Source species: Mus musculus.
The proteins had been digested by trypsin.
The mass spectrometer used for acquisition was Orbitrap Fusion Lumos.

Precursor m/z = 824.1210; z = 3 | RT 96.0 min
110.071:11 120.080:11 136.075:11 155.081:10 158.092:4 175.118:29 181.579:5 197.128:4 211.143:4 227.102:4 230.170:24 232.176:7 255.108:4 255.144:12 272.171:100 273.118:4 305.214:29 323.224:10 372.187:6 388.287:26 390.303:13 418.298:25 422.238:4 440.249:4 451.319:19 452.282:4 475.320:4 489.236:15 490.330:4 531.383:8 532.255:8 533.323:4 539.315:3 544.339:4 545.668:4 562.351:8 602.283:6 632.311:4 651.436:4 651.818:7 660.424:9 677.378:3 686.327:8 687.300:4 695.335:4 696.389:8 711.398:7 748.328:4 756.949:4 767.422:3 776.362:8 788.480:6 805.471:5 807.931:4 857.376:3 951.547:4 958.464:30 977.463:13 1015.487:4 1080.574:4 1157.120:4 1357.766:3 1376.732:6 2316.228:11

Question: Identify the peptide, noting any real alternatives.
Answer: (tmtpro)-ILEQYEK(tmtpro)PLSEMEPR, probability 99%

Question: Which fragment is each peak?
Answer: 136.075 -> immonium Y; 158.092 -> y1-NH3; 175.118 -> y1; 211.143 -> internal PL; 227.102 -> internal EP; 255.144 -> y2-NH3; 272.171 -> y2; 305.214 -> intact tag; 390.303 -> a1; 418.298 -> b1; 531.383 -> b2; 532.255 -> y4; 544.339 -> internal EK(tmtpro)-H2O; 562.351 -> internal EK(tmtpro); 660.424 -> b3; 687.300 -> internal PLSEME; 748.328 -> y6; 756.949 -> b7++; 788.480 -> b4; 805.471 -> b8++; 951.547 -> b5; 958.464 -> y8